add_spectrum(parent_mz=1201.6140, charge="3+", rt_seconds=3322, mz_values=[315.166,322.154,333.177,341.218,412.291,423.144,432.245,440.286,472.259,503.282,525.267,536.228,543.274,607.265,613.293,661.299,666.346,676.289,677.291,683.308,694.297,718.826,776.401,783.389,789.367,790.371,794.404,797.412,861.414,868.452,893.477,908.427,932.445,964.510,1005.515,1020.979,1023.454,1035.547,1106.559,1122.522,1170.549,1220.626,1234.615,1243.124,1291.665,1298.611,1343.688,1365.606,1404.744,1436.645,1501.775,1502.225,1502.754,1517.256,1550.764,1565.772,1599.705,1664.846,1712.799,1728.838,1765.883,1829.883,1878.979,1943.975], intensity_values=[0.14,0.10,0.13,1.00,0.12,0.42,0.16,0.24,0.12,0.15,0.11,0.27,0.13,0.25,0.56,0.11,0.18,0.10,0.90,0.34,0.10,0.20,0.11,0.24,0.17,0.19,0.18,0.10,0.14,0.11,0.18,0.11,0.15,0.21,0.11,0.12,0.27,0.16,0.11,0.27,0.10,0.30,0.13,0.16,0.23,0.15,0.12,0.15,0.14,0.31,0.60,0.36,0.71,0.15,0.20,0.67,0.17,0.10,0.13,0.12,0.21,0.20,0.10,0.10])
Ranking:
1. VQLVMFAESLGGVESLITYPAVQTHAAIPEEM[+15.9949]R - 90%
Molecular formula: C160H256N40O50S2; Error: +1.1 ppm; Intensity explained: 48%; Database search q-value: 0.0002; Protein: Cys/Met metabolism pyridoxal-phosphate-dependent protein (Cthe_2799, A3DJ69); Location: 323-355; Organism: Acetivibrio thermocellus; Order not shown by the fragments: V1-L3, M5-S9, G11-I17, P20-V22, T24-H25, P29-E31, M32-R33
Peak annotations: {"322.154": "y2", "677.291": "y5", "790.371": "y6", "861.414": "y7", "932.445": "y8", "1170.549": "y10", "1298.611": "y11", "1565.772": "y14", "783.389": "y14^2", "1728.838": "y15", "1829.883": "y16", "1243.124": "y23^2", "341.218": "b3", "440.286": "b4", "1005.515": "b9", "613.293": "y5-CH4SO", "797.412": "y7-CH4SO", "868.452": "y8-CH4SO", "1106.559": "y10-CH4SO", "1501.775": "y14-CH4SO", "1664.846": "y15-CH4SO", "1765.883": "y16-CH4SO", "1878.979": "y17-CH4SO", "1234.615": "y23-NH3^2", "412.291": "a4", "315.166": "internal SLGG", "472.259": "internal QLVM"}

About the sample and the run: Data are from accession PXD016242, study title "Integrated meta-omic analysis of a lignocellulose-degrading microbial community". Conditions of this sample: organism: SEM1b microbial consortium (Ruminiclostridium thermocellum, Coprothermobacter proteolyticus, Methanothermobacter thermautotrophicus and others); material: cells from culture; medium: spruce cellulose medium; time: 18 h. Digestion protease: trypsin. The fragmentation method was HCD, and the measurements were made on Q Exactive.